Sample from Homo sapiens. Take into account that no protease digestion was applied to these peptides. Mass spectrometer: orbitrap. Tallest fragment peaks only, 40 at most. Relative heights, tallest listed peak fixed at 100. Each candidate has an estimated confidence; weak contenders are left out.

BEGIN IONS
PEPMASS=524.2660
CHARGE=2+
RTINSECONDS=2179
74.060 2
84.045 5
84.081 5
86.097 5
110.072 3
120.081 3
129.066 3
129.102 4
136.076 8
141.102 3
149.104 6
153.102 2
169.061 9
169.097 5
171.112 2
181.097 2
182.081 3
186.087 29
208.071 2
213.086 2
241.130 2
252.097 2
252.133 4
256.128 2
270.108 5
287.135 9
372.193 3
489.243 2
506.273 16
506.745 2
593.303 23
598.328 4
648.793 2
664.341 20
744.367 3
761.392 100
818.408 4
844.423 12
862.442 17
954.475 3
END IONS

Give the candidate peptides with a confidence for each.
* GQTPASPARY (prob. 0.99)

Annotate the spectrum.
y1+ at 182.08 | y4+ at 506.27 | y5+ at 593.30 | y6+ at 664.34 | y7+ at 761.39 | y8+ at 862.44 | b2+ at 186.09 | b3+ at 287.14 | y4-NH3+ at 489.24 | y7-NH3+ at 744.37 | y7-H2O++ at 372.19 | y8-H2O+ at 844.42 | b2-NH3+ at 169.06 | b3-NH3+ at 270.11 | internal PA-CO at 141.10 | internal PA at 169.10 | internal PAS at 256.13 | imm. T at 74.06 | imm. Q-NH3 at 84.05 | imm. Y at 136.08

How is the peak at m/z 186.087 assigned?
m/z 186.087 is due to b2+, that is, the first 2 residues (GQ), charge 1+.